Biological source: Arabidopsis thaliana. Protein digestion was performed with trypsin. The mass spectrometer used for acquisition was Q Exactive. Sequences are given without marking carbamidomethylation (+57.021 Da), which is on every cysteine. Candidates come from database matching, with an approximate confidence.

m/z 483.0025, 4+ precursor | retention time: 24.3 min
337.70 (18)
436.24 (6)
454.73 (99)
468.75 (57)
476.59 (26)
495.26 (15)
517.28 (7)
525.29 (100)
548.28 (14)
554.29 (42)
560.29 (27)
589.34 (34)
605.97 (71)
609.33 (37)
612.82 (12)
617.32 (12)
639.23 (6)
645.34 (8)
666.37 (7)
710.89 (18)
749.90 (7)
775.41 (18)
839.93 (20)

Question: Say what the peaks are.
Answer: 337.70 y5^2, 468.75 y7^2, 525.29 y8^2, 589.34 y9^2, 436.24 y10^3, 710.89 y11^2, 775.41 y12^2, 517.28 y12^3, 839.93 y13^2, 560.29 y13^3, 605.97 y14^3, 454.73 y14^4, 645.34 y10-NH3^2

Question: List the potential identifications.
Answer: LHEENEKLFDRLTER
Probability: 99%